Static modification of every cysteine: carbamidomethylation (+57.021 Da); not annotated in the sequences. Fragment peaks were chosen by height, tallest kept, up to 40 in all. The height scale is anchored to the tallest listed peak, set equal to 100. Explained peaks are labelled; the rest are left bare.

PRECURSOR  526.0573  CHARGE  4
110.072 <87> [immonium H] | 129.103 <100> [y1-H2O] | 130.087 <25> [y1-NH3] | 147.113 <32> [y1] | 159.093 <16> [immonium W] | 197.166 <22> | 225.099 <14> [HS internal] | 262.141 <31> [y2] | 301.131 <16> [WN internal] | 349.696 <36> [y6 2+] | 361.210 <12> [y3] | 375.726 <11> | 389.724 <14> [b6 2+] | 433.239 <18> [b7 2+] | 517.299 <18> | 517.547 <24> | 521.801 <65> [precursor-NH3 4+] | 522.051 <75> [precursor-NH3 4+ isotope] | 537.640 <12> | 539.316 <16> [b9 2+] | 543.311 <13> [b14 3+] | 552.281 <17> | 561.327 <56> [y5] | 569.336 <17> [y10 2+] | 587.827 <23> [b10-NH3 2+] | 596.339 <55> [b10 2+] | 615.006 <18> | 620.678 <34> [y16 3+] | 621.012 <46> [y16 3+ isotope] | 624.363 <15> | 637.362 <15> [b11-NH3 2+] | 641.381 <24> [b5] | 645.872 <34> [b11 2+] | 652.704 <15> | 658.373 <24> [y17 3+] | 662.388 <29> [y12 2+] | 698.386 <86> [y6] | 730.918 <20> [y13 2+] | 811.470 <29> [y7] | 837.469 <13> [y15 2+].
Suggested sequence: KIWNVHSVLNVLHSLVDK
P(correct): 0.99
Also possible: none found
Elemental formula: C97H157N27O25 | Backbone bonds with an ion: 16 of 17 | Protein: Eukaryotic translation initiation factor 3 subunit L (EIF3L, Q9Y262) | Location: 220-237

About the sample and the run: The specimen is from Homo sapiens. Peptide fragmentation: HCD.